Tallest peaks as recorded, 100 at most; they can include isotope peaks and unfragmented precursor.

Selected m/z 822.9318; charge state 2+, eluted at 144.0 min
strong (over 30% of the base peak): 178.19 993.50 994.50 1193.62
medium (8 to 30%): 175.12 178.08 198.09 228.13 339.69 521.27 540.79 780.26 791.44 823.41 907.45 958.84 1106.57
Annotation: 993.50 is y8 | 1193.62 is y10 | 994.50 is y8 iso1 | 1106.57 is y9 | 791.44 is y6 | 228.13 is internal VQ | 521.27 is b5-H2O | 175.12 is y1
Leading candidate: [Gln->pyro-Glu]-QIVQSISDLNEIFR
Estimated confidence: 0.90
Other contenders: none
Modified residues: cyclisation to pyroglutamate on the N-terminus | Theoretical neutral mass: 1643.8519 Da | Explained intensity: 61% | Bonds covered: 5 of 13 | Organism: Homo sapiens | Observed mass: 1643.849 Da | Residues the ladder does not order: Q1-Q4, S7-D8, L9-F13

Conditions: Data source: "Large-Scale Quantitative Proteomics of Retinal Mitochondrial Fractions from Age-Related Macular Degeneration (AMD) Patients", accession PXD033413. Species sampled: Homo sapiens. Conditions of this sample: material: retinal pigment epithelium, organelle-enriched fraction; clinical group: early AMD (Minnesota Grading System stage 2). Digested with trypsin. Spectra were acquired on Orbitrap Fusion Lumos.